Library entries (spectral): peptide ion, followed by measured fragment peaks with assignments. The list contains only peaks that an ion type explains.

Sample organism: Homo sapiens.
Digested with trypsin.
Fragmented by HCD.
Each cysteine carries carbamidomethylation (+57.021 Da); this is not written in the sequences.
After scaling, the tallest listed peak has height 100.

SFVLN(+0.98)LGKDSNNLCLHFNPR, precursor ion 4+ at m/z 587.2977
110.071;11 (immonium H), 120.081;27 (immonium F)
133.043;4 (immonium C(cam)), 175.119;6 (y1)
185.165;12 (int. VL-CO), 186.123;11 (int. GK)
201.123;14 (int. LN(+0.98)-CO), 207.112;100 (a2)
213.159;3 (int. VL), 219.149;4 (int. FV-CO)
229.117;7 (int. LN(+0.98)), 235.107;40 (b2)
247.143;2 (int. FV), 251.150;2 (int. LH)
255.144;5 (y2-NH3), 272.171;14 (y2)
301.150;2 (int. GKD), 334.176;7 (b3)
335.674;7 (y5++), 369.188;4 (y3-NH3)
386.212;10 (y3), 411.182;2 (int. CLH)
414.235;2 (int. N(+0.98)LGK), 472.230;3 (y7++)
528.773;2 (y8++), 533.282;24 (y4)
557.938;4 (y14+++), 595.632;4 (y15+++)
633.972;3 (y16+++), 634.307;4 (y10-NH3++)
670.340;27 (y5), 686.330;3 (y11++)
735.335;2 (y12-NH3++), 743.844;7 (y12++)
783.424;16 (y6), 807.891;2 (y13++)
827.892;2 (y14-NH3++), 836.402;7 (y14++)
892.943;2 (y15++), 926.425;2 (y7-NH3)
943.454;21 (y7), 950.460;2 (y16++)
1056.538;5 (y8), 1170.572;3 (y9)
1371.648;2 (y11)
Match confidence: confident, 98%

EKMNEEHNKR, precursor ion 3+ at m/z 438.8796
102.055;6 (a1), 104.053;6 (immonium M)
110.072;23 (immonium H), 175.119;12 (y1)
240.134;28 (b2-H2O), 277.661;18 (y4++)
333.177;7 (y5-H2O++), 342.182;8 (y5++)
353.164;6 (y8+++), 389.188;5 (b3)
395.866;10 (y9+++), 417.256;22 (y3)
432.876;100 (p-H2O+++), 455.212;8 (y7-NH3++)
463.725;26 (y7++), 464.223;27 (y7++ 13C)
520.235;7 (y8-H2O++), 529.245;61 (y8++)
554.319;8 (y4)
Match confidence: confident, 99%